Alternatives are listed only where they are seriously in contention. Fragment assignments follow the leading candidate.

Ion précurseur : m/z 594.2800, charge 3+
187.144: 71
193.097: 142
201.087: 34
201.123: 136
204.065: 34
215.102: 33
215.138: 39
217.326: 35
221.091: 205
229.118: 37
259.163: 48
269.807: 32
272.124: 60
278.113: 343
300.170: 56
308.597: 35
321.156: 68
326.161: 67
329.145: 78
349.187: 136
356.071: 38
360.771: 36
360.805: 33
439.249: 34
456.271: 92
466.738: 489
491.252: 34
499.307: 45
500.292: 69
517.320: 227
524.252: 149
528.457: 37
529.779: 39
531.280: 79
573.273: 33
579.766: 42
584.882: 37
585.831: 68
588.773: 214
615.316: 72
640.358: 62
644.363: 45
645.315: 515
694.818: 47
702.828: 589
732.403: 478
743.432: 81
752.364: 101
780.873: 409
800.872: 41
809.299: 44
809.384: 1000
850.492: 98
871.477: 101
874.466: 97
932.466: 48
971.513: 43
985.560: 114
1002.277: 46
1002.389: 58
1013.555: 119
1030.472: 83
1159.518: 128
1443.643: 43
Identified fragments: 193.10 = a2, 201.12 = int DI-CO, 215.10 = int VD, 221.09 = b2, 229.12 = int DI, 259.16 = y4++, 272.12 = int GVD, 278.11 = b3, 329.15 = int GGVD, 466.74 = y7++, 499.31 = y4-H2O, 500.29 = y4-NH3, 517.32 = y4, 524.25 = y8++, 579.77 = y9-H2O++, 588.77 = y9++, 615.32 = y5-NH3, 645.32 = y10++, 702.83 = y11++, 752.36 = y12++, 780.87 = y13++, 800.87 = y14-NH3++, 809.38 = y14++, 932.47 = y7, 1030.47 = y8-NH3, 1159.52 = y9-NH3
Top candidate: YGGVDIEDNWDSVRR (near certain, 99%)
Modified residues: none
Molecular formula: C76H113N23O27
Calculated mass: 1779.8176 Da
Explained intensity: 67%
Backbone bonds with an ion: 9 of 14
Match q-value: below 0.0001
Protein match: Citrate lyase, subunit1 (CT1089, Q8KDG1)
Residues: 123-137
Measured neutral mass: 1779.818 Da
Order taken from the database: N9-D11, S12-R15

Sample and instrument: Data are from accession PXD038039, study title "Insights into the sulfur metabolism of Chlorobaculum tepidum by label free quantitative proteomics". organism=Chlorobaculum tepidum TLS. Conditions of this sample: material: whole cell lysate; time: 40 hours post incubation. Proteolytic enzyme: trypsin. For these spectra the fragmentation method was HCD.